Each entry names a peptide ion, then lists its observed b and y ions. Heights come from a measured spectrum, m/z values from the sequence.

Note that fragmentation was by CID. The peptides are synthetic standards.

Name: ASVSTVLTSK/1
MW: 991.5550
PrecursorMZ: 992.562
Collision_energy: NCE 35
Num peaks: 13
335.193 24 y3
345.177 3 b4
446.225 8 b5
448.277 100 y4
545.293 21 b6
547.345 44 y5
648.393 28 y6
658.377 13 b7
735.425 69 y7
759.425 20 b8
834.493 27 y8
846.457 17 b9
921.525 6 y9

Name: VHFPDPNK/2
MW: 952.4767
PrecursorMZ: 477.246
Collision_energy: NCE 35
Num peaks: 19
147.113 1 y1
237.121 56 y4++
237.135 56 b2
241.132 1 b4++
261.156 2 y2
298.645 1 b5++
347.171 1 b6++
358.208 100 y3
359.182 16 y6++
384.203 58 b3
404.193 1 b7++
427.711 23 y7++
481.256 1 b4
570.288 43 y5
596.283 83 b5
693.336 1 b6
717.357 85 y6
807.378 3 b7
854.416 1 y7

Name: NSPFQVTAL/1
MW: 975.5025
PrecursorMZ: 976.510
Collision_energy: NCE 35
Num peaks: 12
299.135 1 b3
304.187 1 y3
403.255 1 y4
446.203 3 b4
531.314 8 y5
574.262 12 b5
673.330 65 b6
678.382 2 y6
774.378 32 b7
775.435 88 y7
845.415 100 b8
862.467 9 y8

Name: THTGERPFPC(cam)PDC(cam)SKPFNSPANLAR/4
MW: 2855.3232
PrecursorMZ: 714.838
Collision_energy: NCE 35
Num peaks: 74
228.114 1 b6+++
237.145 1 y4++
239.114 9 b2
246.156 2 y2
260.465 1 b7+++
263.616 1 b5++
309.487 1 b8+++
321.190 1 y6++
340.162 4 b3
341.838 1 b9+++
359.240 3 y3
390.193 1 b7++
395.182 1 b10+++
397.183 1 b4
405.560 1 y11+++
421.728 1 y8++
427.533 2 b11+++
434.570 1 y12+++
463.728 2 b8++
473.283 2 y4
487.914 2 y13+++
495.262 6 y9++
512.254 6 b9++
519.219 1 b13+++
526.226 4 b5
526.256 4 y14+++
543.788 11 y10++
544.320 9 y5
558.607 5 y15+++
592.269 7 b10++
623.279 6 b16+++
641.373 12 y6
644.301 10 y17+++
651.352 5 y12++
672.301 8 b17+++
682.327 13 b6
693.324 11 y18+++
698.309 22 b12++
725.675 2 y19+++
728.405 8 y7
731.367 7 y13++
739.326 4 b19+++
771.677 3 b20+++
777.709 3 y20+++
778.324 5 b13++
779.379 4 b7
795.356 1 b21+++
820.723 4 y21+++
821.840 8 b14++
833.371 3 b22+++
837.407 17 y15++
839.730 76 y22+++
842.448 6 y8
871.065 3 b23+++
873.413 100 y23+++
885.888 5 b15++
894.744 4 b24+++
917.422 4 y16++
926.448 4 b8
934.414 7 b16++
965.949 7 y17++
989.516 1 y9
1007.949 2 b17++
1023.501 2 b9
1039.483 1 y18++
1086.569 15 y10
1166.060 1 y20++
1183.531 2 b10
1192.531 1 b21++
1214.664 2 y11
1259.092 1 y22++
1301.696 1 y12
1309.616 1 y23++
1642.674 1 b14

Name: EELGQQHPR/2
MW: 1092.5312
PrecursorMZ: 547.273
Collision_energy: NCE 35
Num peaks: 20
175.119 10 y1
259.092 18 b2
269.148 1 y4++
272.172 100 y2
333.178 4 y5++
361.688 20 y6++
372.177 5 b3
409.231 56 y3
418.230 95 y7++
429.198 6 b4
482.752 14 y8++
537.289 74 y4
557.257 3 b5
665.348 17 y5
685.315 10 b6
722.369 59 y6
822.374 51 b7
835.453 23 y7
919.427 8 b8
964.496 2 y8

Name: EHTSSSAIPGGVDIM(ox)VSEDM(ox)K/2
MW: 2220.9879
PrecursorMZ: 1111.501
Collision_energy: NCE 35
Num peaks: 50
368.156 1 b3
409.175 1 y3
455.188 1 b4
484.228 1 b10++
538.218 1 y4
542.221 1 b5
625.250 3 y5
628.281 1 y11++
629.253 1 b6
676.328 1 b14++
700.290 7 b7
705.318 1 y13++
724.318 2 y6
749.846 1 b15++
761.860 1 y14++
797.379 1 y15++
799.380 1 b16++
813.374 42 b8
840.895 1 y16++
871.354 2 y7
884.411 1 y17++
907.417 1 b18++
910.427 1 b9
927.927 1 y18++
964.931 1 b19++
967.448 1 b10
978.450 1 y19++
984.438 6 y8
1024.469 1 b11
1038.448 1 b20++
1046.980 1 y20++
1099.465 3 y9
1123.538 2 b12
1198.533 1 y10
1238.565 3 b13
1255.554 2 y11
1312.576 2 y12
1351.649 2 b14
1409.629 100 y13
1498.684 1 b15
1522.713 6 y14
1593.750 2 y15
1597.753 3 b16
1680.782 2 y16
1684.785 1 b17
1767.814 1 y17
1813.827 1 b18
1854.846 1 y18
1928.854 3 b19
1955.894 1 y19

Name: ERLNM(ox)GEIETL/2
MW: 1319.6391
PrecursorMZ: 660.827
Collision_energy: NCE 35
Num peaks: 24
233.150 19 y2
286.151 2 b2
330.660 1 b5++
359.171 1 b6++
362.192 9 y3
399.235 1 b3
423.692 1 b7++
475.276 9 y4
480.234 5 b8++
513.278 5 b4
544.756 22 b9++
595.280 100 b10++
596.306 5 y10++
604.319 3 y5
660.313 1 b5
717.335 1 b6
808.376 3 y7
846.377 23 b7
922.419 2 y8
959.461 37 b8
1035.503 3 y9
1088.504 43 b9
1189.552 3 b10
1191.604 1 y10

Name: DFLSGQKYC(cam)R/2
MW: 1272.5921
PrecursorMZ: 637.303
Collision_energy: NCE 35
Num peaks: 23
263.103 23 b2
335.150 8 y2
376.187 9 b3
377.687 1 y5++
406.198 5 y6++
449.714 45 y7++
463.219 6 b4
470.232 1 b8++
498.213 33 y3
506.256 62 y8++
520.240 2 b5
550.247 1 b9++
579.790 100 y9++
626.308 19 y4
648.299 3 b6
754.366 9 y5
776.394 2 b7
811.388 37 y6
898.420 71 y7
939.457 5 b8
1011.504 15 y8
1099.488 4 b9
1158.572 1 y9